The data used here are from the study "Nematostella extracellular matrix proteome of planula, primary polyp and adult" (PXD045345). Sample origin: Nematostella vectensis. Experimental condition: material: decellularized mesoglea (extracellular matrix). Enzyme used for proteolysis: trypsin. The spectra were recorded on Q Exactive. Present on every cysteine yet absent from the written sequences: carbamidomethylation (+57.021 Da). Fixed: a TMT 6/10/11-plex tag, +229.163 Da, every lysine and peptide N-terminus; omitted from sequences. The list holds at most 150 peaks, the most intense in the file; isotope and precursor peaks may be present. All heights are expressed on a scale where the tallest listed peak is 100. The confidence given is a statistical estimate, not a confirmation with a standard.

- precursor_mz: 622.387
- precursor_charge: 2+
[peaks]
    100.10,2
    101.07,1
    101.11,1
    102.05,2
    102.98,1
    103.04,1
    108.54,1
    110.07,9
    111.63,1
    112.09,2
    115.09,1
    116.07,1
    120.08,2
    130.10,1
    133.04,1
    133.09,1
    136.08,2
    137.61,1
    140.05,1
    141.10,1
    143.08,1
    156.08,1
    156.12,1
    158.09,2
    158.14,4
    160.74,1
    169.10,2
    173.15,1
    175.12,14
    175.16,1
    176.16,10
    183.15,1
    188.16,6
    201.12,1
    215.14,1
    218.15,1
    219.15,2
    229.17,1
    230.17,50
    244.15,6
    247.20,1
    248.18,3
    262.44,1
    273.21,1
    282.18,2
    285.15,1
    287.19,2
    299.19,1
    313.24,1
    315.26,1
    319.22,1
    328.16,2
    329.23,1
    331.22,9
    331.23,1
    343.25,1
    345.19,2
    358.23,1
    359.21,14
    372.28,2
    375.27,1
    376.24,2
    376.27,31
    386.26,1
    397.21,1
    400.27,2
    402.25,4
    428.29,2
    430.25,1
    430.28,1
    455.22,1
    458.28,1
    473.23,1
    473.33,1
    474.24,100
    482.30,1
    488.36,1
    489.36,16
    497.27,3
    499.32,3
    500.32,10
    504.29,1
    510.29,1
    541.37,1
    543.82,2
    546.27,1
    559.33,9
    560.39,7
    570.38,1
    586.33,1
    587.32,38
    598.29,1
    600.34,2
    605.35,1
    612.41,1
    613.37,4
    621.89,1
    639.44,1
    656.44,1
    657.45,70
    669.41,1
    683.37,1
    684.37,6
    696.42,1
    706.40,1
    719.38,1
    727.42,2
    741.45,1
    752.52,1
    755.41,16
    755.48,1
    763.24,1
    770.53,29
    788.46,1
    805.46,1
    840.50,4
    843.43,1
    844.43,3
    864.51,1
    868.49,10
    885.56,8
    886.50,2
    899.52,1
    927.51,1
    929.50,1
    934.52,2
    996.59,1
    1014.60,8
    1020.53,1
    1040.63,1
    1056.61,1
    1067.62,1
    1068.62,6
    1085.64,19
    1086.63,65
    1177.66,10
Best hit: EDLPALK - 99%
Mods: only the fixed ones
Formula: C51[13C]8H100N10[15N]2O16
Monoisotopic mass: 1242.7589 Da
Explained intensity: 61%
Protein match: Echinoderm microtubule-associated protein-like 6 (NEMVEDRAFT_v1g83511, A7RIZ6)
Residues: 649-655
Taxon: Nematostella vectensis
Measured neutral mass: 1242.759 Da
Assignments:
m/z 102.05: imm. E
m/z 141.10: PA-CO internal
m/z 169.10: PA internal
m/z 230.17: intact tag
m/z 282.18: LPA internal
m/z 329.23: y4++
m/z 331.22: a1
m/z 359.21: b1
m/z 376.27: y1
m/z 397.21: DLPA internal
m/z 474.24: b2
m/z 489.36: y2
m/z 559.33: a3
m/z 560.39: y3
m/z 587.32: b3
m/z 613.37: p-H2O++
m/z 639.44: y4-H2O
m/z 657.45: y4
m/z 684.37: b4
m/z 727.42: a5
m/z 755.41: b5
m/z 770.53: y5
m/z 840.50: a6
m/z 868.49: b6
m/z 885.56: y6